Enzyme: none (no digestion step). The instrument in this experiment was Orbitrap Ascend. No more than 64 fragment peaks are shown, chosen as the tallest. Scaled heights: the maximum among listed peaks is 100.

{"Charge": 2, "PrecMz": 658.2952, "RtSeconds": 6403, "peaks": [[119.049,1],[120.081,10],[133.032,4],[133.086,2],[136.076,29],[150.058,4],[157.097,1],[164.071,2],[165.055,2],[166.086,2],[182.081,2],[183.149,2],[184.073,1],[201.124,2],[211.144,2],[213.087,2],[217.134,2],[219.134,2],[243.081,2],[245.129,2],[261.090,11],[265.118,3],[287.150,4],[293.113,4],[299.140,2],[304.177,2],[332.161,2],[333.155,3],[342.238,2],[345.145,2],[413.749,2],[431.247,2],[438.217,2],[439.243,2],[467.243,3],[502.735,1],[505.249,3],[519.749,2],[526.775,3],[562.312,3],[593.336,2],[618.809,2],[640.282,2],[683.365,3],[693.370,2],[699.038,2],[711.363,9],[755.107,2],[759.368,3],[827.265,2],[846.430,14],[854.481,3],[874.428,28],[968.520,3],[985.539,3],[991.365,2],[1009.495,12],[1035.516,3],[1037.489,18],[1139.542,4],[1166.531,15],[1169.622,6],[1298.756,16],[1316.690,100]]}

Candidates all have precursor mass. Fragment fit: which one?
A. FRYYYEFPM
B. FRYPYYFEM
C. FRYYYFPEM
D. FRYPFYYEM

Which one? D, FRYPFYYEM.

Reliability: near certain, 99%
Labelled peaks: 120.081 (imm. F), 136.076 (imm. Y), 150.058 (y1), 261.090 (y2-H2O), 287.150 (b2-NH3), 304.177 (b2), 439.243 (a3), 467.243 (b3), 683.365 (a5), 711.363 (b5), 846.430 (a6), 874.428 (b6), 1009.495 (a7), 1037.489 (b7), 1166.531 (b8)